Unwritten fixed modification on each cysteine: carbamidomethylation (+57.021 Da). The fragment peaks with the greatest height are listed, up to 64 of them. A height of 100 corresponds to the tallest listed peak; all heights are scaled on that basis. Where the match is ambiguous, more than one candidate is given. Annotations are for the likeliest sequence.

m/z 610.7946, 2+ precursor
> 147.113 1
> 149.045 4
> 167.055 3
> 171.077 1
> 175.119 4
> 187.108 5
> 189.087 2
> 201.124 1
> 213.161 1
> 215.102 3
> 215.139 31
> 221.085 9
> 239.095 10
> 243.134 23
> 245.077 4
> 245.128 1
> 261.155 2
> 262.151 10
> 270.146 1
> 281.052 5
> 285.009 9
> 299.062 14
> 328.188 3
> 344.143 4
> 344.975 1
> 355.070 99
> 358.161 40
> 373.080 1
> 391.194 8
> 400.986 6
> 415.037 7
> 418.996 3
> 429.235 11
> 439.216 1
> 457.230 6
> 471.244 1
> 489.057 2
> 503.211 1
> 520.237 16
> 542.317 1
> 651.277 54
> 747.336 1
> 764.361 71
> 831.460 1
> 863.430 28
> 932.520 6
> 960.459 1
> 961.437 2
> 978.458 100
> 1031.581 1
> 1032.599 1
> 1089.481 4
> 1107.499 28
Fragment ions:
175.119 y1 +R
262.151 y2 +S
391.194 y3 +E
520.237 y4 +E
651.277 y5 +M
764.361 y6 +L
863.430 y7 +V
978.458 y8 +D
1107.499 y9 +E
243.134 b2 +LE
358.161 b3 +D
457.230 b4 +V
245.128 y2-NH3
503.211 y4-NH3
747.336 y6-NH3
961.437 y8-NH3
1089.481 y9-H2O
439.216 b4-H2O
215.139 a2
429.235 a4
187.108 int. DV-CO
213.161 int. VL
215.102 int. DV
245.077 int. ED
328.188 int. DVL
344.143 int. EDV
Likeliest peptide: LEDVLMEESR - very high, 99%
Molecular formula: C50H85N13O20S
Precursor error: -0.7 ppm
Residues the ladder does not order: none

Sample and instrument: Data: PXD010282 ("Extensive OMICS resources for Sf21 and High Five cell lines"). Species listed for the study: Spodoptera frugiperda and Trichoplusia ni. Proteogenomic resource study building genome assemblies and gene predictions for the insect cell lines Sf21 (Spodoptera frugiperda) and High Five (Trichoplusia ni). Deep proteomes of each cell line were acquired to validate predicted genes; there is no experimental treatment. Conditions of this sample: strain: High Five; material: cells; extract: tryptic peptides, high pH reversed-phase prefractionated; method: MaxQuant Andromeda peak list, HCD FTMS. Cleavage enzyme: trypsin. Peaks come from MaxQuant's processed lists, in which most multiply charged fragments are given as 1+.